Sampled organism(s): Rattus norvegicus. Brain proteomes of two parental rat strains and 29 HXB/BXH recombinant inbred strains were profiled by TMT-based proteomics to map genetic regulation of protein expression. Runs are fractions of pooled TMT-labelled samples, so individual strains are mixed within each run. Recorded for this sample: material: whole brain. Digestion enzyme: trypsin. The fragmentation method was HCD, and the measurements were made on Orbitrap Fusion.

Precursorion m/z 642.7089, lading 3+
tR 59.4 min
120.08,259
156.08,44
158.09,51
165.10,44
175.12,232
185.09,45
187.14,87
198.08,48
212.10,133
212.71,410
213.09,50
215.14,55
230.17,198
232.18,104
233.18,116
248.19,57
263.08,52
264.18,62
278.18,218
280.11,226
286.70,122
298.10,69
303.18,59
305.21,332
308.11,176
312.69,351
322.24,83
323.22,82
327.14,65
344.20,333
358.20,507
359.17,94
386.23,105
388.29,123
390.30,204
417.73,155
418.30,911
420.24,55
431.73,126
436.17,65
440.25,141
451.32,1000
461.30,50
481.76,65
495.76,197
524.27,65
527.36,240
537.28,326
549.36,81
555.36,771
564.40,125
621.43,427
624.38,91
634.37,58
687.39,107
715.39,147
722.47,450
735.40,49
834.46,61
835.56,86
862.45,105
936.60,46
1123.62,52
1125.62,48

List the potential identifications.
{"[+304.2071]-LHC[+57.0215]FQTLTGIK[+304.2071]": "near certain"}

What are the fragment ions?
immonium F: 120.08
int(TL-CO): 187.14
int(TL): 215.14
b2 2+: 278.18
int(C[+57.0215]F-CO): 280.11
int(HC[+57.0215]): 298.10
cleaved tag: 305.21
int(C[+57.0215]F): 308.11
b3 2+: 358.20
a1: 390.30
b1: 418.30
b4 2+: 431.73
int(C[+57.0215]FQ): 436.17
y1: 451.32
b5 2+: 495.76
a2: 527.36
b6-H2O 2+: 537.28
b2: 555.36
y2: 564.40
y3: 621.43
a3: 687.39
b3: 715.39
y4: 722.47
a4: 834.46
y5: 835.56
b4: 862.45
y6: 936.60

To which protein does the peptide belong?
Trafficking protein particle complex subunit 4 (Trappc4, Q69BT7), residues 144 to 154 (shared; other genes: 1).

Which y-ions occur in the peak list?
y1, y2, y3, y4, y5 and y6.